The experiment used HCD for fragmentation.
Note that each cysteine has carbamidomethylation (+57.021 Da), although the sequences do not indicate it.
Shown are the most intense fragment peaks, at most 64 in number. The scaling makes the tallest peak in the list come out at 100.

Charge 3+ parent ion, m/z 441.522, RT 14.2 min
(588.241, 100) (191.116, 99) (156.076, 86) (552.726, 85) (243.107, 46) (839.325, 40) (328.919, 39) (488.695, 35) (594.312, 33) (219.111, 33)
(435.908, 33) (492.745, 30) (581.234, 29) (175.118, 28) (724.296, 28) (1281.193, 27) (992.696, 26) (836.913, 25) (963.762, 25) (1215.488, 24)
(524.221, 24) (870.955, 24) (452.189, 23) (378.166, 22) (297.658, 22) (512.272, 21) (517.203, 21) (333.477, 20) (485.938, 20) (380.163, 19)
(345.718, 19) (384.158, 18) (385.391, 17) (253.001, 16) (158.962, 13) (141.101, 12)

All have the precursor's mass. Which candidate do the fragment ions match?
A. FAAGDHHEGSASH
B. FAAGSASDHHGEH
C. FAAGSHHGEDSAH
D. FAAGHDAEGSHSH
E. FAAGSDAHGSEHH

Answer: D, FAAGHDAEGSHSH.

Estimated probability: 0.99
Annotation: {"156.076": "y1", "191.116": "a2", "219.111": "b2", "243.107": "y2", "380.163": "y3", "488.695": "y9++", "517.203": "y10++", "524.221": "y5", "552.726": "y11++", "581.234": "b6-H2O", "588.241": "y12++", "724.296": "y7", "839.325": "y8"}